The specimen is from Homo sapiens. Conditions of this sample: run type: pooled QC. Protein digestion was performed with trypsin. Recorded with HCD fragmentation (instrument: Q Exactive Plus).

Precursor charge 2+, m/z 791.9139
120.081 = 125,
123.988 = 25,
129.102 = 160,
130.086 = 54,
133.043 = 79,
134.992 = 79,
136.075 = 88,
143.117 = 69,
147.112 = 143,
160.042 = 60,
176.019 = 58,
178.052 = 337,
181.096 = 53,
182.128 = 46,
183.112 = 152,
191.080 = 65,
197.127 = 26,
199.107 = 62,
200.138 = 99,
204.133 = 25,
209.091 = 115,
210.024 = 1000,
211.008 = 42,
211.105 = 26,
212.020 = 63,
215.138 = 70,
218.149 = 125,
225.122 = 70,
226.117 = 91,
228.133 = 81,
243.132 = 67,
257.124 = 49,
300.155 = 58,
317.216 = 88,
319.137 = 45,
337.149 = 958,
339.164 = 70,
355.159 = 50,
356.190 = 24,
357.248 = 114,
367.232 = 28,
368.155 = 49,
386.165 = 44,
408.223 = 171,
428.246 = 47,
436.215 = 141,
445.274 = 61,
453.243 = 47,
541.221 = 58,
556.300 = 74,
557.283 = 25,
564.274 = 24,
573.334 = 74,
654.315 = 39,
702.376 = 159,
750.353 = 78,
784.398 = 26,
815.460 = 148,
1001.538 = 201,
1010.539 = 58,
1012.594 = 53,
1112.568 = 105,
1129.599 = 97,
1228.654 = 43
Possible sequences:
- EPQVQWLEQQVAK, probability 99%
Mods: none
Formula: C71H111N19O22
Precursor error: -1.2 ppm
Explained intensity: 54%
Species: Homo sapiens
Measured neutral mass: 1581.813 Da
Order taken from the database: E1-Q3
Fragment annotation:
- 147.112: y1+
- 218.149: y2+
- 317.216: y3+
- 445.274: y4+
- 573.334: y5+
- 702.376: y6+
- 815.460: y7+
- 1001.538: y8+
- 1129.599: y9+
- 1228.654: y10+
- 355.159: b3+
- 129.102: y1-H2O+
- 130.086: y1-NH3+
- 200.138: y2-H2O+
- 428.246: y4-NH3+
- 556.300: y5-NH3+
- 1112.568: y9-NH3+
- 209.091: b2-H2O+
- 337.149: b3-H2O+
- 436.215: b4-H2O+
- 564.274: b5-H2O+
- 750.353: b6-H2O+
- 199.107: a2+
- 215.138: int(LE-CO)
- 225.122: int(LE-H2O)
- 226.117: int(PQ)
- 228.133: int(QV)
- 243.132: int(LE)
- 257.124: int(QQ)
- 356.190: int(QVQ)
- 368.155: int(EQQ-H2O)
- 386.165: int(EQQ)
- 453.243: int(PQVQ)